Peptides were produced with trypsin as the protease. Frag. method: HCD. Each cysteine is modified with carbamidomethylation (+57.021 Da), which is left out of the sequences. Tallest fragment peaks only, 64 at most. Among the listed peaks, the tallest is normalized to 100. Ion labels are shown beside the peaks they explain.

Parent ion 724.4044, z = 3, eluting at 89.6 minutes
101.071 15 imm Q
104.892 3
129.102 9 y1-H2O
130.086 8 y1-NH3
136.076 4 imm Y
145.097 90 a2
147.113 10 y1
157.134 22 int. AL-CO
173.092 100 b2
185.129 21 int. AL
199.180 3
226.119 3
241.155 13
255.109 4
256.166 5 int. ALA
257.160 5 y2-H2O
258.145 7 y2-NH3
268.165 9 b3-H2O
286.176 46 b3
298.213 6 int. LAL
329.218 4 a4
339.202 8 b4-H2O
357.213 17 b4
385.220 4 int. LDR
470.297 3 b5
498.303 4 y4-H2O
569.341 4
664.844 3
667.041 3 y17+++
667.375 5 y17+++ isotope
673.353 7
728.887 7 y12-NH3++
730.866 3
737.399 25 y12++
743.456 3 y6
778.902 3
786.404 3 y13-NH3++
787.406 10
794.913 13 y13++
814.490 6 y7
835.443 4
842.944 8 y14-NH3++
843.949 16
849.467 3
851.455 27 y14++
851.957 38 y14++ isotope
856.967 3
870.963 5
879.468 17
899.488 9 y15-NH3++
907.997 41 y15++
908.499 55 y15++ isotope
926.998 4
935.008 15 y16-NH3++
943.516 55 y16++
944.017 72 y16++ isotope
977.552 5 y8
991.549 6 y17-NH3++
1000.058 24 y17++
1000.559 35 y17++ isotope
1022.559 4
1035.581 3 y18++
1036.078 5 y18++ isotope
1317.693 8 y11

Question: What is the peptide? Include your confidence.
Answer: TALALLDRPNEYAARQLQK
Confidence: very high, 99%